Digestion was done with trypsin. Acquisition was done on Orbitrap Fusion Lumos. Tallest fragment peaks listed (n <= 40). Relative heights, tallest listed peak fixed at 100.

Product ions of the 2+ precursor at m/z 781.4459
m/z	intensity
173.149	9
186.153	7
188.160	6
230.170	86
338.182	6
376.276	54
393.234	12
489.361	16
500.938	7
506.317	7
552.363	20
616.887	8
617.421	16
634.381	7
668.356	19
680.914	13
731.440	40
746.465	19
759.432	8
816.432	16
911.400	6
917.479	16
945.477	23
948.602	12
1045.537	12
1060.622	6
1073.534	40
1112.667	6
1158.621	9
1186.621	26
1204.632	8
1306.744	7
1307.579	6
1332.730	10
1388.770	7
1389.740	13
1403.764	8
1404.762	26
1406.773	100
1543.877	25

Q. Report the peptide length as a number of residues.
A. Residue count: 9.

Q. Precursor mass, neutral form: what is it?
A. It comes to 1560.877 Da, via (m/z − 1.00728) × 2.

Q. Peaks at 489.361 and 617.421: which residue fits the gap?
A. Gap: 128.060 | Match: glutamine (Q) | Residue mass: 128.059

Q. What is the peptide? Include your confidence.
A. (tmt)-TVQEEEQLK(tmt) (confidence 0.95)

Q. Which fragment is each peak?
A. 230.170 [intact tag], 376.276 [y1], 1073.534 [b7], 1186.621 [b8], 945.477 [b6], 746.465 [y4], 816.432 [b5], 917.479 [a6], 617.421 [y3], 489.361 [y2], 1045.537 [a7], 1158.621 [a8]